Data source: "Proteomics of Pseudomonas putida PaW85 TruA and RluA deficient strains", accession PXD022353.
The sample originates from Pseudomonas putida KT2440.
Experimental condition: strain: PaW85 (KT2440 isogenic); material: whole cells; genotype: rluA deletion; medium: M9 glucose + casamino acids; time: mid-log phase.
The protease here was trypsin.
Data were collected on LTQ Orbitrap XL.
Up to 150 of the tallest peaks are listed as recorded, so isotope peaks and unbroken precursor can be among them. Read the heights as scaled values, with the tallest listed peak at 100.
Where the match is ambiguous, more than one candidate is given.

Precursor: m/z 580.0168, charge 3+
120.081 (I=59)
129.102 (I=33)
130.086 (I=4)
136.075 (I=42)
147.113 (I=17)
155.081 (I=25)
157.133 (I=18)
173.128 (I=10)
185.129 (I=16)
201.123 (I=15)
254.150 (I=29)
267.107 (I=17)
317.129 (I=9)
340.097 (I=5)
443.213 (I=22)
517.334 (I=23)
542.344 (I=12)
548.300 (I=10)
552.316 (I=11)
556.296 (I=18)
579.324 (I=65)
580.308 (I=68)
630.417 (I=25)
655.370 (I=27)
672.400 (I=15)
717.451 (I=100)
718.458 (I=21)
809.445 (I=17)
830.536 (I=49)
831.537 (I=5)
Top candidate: LAEELVPGVISLSGLLK
Reliability: uncertain, 50%
Runners-up: LAEEIVPGVLSLSGLLK (uncertain, 50%)
I/L variants: identical fragment masses.
Observed mass: 1737.029 Da
Fragment ions, taking the likeliest candidate: {"129.102": "y1-H2O", "130.086": "y1-NH3", "147.113": "y1", "155.081": "PG internal", "157.133": "a2", "173.128": "IS-CO internal", "185.129": "b2", "201.123": "IS internal", "254.150": "VPG internal", "443.213": "b4", "517.334": "y5", "542.344": "y11²⁺", "556.296": "b5", "630.417": "y6", "655.370": "b6", "717.451": "y7", "718.458": "y7 isotope", "809.445": "b8", "830.536": "y8", "831.537": "y8 isotope"}